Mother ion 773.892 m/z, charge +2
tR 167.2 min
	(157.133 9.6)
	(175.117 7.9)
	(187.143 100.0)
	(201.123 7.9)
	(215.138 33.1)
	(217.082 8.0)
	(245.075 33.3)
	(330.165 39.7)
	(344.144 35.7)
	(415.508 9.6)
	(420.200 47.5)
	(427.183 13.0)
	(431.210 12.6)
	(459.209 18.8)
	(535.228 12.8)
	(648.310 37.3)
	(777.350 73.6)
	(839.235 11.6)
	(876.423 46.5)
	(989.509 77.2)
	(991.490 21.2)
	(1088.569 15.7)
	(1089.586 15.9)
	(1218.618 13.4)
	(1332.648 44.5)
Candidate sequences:
1. TIDEVLVEIDAC(pam)R	medium
Neutral mass: 1545.769 Da
Assignments: y1 = 175.12, a2 = 187.14, b2 = 215.14, int DE-CO = 217.08, int DE = 245.08, b3 = 330.17, int DEV = 344.14, y3 = 420.20, a4 = 431.21, b4 = 459.21, y4 = 535.23, y5 = 648.31, y6 = 777.35, y7 = 876.42, y8 = 989.51, y9 = 1088.57, y11 = 1332.65

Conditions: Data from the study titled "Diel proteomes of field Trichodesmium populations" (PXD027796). Recorded for this sample: organism: Trichodesmium; material: colonies of mixed morphology; setting: open ocean surface, subtropical Atlantic; extract: SDS protein extract, tryptic digest. Digestion was done with trypsin. Analysis was carried out on Q Exactive HF.